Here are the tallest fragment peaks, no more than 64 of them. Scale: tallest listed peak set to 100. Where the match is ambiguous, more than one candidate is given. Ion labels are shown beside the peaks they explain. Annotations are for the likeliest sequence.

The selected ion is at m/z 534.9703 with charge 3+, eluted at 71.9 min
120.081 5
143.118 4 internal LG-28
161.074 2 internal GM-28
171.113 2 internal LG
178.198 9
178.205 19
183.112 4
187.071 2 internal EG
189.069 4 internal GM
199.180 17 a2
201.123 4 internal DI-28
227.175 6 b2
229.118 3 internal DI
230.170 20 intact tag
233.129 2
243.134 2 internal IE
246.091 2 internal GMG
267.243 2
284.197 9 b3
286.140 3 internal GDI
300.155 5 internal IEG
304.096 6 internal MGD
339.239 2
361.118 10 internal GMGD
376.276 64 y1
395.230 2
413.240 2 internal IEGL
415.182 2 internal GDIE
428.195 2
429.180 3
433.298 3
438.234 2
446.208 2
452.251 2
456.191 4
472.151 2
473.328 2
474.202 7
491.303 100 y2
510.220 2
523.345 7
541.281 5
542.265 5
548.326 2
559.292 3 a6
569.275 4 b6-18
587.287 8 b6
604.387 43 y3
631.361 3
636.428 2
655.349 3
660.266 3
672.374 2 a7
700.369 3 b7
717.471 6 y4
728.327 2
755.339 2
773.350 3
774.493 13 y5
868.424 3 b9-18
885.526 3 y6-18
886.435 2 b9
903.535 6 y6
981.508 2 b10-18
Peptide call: LLGMGDIEGLIDK[+229.1629], 0.99
Modified residues: a TMT 6/10/11-plex tag on K13
Calculated monoisotopic mass: 1601.8901 Da
Bonds covered: 9 of 12
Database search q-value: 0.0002

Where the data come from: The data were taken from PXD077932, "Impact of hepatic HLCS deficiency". Biological source: Mus musculus. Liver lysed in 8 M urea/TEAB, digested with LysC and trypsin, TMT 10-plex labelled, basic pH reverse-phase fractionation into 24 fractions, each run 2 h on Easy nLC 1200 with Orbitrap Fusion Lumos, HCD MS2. Recorded for this sample: run type: fraction series; material: liver; genotype: Hlcs floxed; time: 24 h fasted; tmt mix: eGFP-injected control and iCre-injected Hlcs liver knockout; fraction: 3. The peptides result from digestion with trypsin. Instrument = Orbitrap Fusion Lumos; fragmentation = HCD.